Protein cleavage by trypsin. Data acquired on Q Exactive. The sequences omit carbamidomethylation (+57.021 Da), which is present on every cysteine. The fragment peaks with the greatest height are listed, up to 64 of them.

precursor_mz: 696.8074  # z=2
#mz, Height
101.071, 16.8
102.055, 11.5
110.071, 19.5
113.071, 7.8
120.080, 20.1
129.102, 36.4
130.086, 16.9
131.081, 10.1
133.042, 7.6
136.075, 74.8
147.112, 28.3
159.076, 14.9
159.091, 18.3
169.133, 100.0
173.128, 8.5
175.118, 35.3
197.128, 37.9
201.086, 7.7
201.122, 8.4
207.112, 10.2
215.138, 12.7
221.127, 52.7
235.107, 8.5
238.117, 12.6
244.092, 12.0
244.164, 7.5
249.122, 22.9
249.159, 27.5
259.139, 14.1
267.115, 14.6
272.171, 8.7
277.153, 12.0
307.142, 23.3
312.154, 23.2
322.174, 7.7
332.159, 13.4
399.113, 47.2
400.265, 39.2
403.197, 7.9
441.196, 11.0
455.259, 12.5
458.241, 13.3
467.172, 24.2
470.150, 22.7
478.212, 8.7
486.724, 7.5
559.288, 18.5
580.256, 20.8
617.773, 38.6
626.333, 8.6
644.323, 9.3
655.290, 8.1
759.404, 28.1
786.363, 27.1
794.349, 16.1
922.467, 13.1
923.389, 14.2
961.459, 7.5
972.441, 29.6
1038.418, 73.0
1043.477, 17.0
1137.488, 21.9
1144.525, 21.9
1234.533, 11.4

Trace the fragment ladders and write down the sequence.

Precursor m/z 696.8074 at 2+ works out to 1391.600 Da neutral mass.

y series, C-terminal residue first, counted from water plus a proton (19.018):
y1 147.112: +128.094 = K
y2 307.142: +160.030 = C(+57.02)
y3 467.172: +160.030 = C(+57.02)
y4 580.256: +113.084 = L/I
y6 794.349: +214.093 = a gap consistent with D + V
y7 923.389: +129.040 = E
y8 1038.418: +115.029 = D
y9 1137.488: +99.070 = V
y10 1234.533: +97.045 = P
What remains between the final y ion and the whole peptide (MH+)? 158.07 = a gap consistent with A + S, or G + T

Partial sequence: [158.07 Da]PVDE[214.093 Da]LCCK. I and L are not distinguished.

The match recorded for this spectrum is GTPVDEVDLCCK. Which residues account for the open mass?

Gap 158.07 -> GT (158.069)
Gap 214.093 -> VD (214.095)
The peptide's calculated mass is 1391.606 Da.

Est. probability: 0.99
Peaks accounted for: imm(E) 102.06, y1-H2O 129.10, y1-NH3 130.09, a2 131.08, imm(C(cam)) 133.04, y1 147.11, b2 159.08, b3-H2O 238.12, y2 307.14, internal PVD 312.15, internal PVDE 441.20, y3 467.17, y4 580.26, y10^2+ 617.77, internal PVDEVD 655.29, y6 794.35, y7 923.39, y8 1038.42, y9 1137.49, y10 1234.53
Further peaks fit a co-eluting peptide: TFTAWCNSHLR (2+, m/z 696.83): y1 175.12, b2 249.12, y5 626.33, y6 786.36, y7 972.44, y8 1043.48, y9 1144.53